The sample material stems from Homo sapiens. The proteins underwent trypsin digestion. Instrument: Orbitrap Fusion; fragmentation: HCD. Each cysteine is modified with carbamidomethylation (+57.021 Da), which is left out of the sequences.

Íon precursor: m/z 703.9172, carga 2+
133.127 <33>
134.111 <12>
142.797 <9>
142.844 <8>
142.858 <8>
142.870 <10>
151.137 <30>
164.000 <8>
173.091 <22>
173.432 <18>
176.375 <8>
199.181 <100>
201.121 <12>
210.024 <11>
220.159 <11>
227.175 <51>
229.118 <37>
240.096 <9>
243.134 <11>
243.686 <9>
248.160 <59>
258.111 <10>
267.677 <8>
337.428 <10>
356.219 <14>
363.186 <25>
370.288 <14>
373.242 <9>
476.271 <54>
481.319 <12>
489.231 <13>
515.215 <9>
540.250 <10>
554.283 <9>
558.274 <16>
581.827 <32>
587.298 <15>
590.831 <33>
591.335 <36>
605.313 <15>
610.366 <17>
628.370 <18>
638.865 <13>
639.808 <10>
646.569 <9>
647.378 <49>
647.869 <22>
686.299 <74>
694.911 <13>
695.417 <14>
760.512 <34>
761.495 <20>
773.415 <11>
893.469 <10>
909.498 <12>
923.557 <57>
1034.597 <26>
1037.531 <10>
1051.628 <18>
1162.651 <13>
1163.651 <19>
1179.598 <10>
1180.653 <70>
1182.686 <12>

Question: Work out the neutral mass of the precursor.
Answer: The calculation (m/z − 1.00728) × 2 returns 1405.820 Da.

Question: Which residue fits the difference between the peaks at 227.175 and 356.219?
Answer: Difference 129.044, in line with glutamate (E) (residue mass 129.043).

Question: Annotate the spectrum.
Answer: 151.137 = y1, 370.288 = y3, 628.370 = y5, 923.557 = y7, 1051.628 = y8, 1180.653 = y9, 590.831 = y9^2+, 647.378 = y10^2+, 227.175 = b2, 356.219 = b3, 1037.531 = b8, 133.127 = y1-H2O, 134.111 = y1-NH3, 481.319 = y4-H2O, 610.366 = y5-H2O, 1034.597 = y8-NH3, 1162.651 = y9-H2O, 1163.651 = y9-NH3, 581.827 = y9-H2O^2+, 638.865 = y10-NH3^2+, 554.283 = b9-NH3^2+, 199.181 = a2, 694.911 = precursor-H2O^2+, 695.417 = precursor-NH3^2+, 220.159 = int(SK[+4.0251]), 243.134 = int(LE), 591.335 = y9^2+ isotope

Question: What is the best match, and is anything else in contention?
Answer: {"LLEQYK[+4.0251]EESK[+4.0251]K[+4.0251]": "near certain, 99%"}